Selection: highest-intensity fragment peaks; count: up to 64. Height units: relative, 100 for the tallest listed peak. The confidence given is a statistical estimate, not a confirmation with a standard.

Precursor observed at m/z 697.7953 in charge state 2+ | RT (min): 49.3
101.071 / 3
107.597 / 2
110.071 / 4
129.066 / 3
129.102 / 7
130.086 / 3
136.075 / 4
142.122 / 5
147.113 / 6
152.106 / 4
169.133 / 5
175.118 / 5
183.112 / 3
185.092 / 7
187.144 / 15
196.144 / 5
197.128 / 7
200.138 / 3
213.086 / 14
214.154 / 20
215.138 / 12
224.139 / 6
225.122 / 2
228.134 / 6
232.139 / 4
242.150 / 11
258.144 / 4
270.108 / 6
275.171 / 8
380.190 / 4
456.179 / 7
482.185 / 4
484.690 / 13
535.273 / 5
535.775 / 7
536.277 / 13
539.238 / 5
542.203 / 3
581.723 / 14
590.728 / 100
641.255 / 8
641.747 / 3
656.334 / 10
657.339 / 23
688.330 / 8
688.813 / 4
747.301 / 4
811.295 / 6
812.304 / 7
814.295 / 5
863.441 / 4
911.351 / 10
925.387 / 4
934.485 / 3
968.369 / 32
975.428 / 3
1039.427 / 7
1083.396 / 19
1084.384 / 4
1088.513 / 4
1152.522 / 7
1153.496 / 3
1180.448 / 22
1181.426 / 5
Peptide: LTPDGPDC[+57.0215]C[+57.0215]FGR
Estimated confidence: secure
Runners-up: none
Modified residues: carbamidomethylation on C8 and carbamidomethylation on C9; Chemical formula: C57H87N17O20S2; Calculated mass: 1393.5755 Da; Precursor mass error: +0.4 ppm; Protein match: Uncharacterized protein (Mp_5g11400, A0AAF6BH95); Protein positions: 73-84; Organism: Marchantia polymorpha; Observed mass: 1393.576 Da; Order not fixed by the main ion series: D7-C8, C9-F10
Ion assignments: y1 at 175.118, internal PD-CO at 185.092, a2 at 187.144, b2-H2O at 197.128, internal PD at 213.086, b2 at 215.138, y2 at 232.139, internal PDG at 270.108, y7++ at 456.179, internal PDGPD at 482.185, y8++ at 484.690, y4 at 539.238, y9++ at 542.203, y10-H2O++ at 581.723, y10++ at 590.728, y11++ at 641.255, y6 at 814.295, y7 at 911.351, y8 at 968.369, y9 at 1083.396, y10 at 1180.448

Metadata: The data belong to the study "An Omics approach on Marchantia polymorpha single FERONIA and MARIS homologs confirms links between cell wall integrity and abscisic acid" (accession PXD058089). Origin (species): Marchantia polymorpha. The digestion used trypsin. For these measurements the instrument was Q Exactive Plus and fragmentation was done by HCD.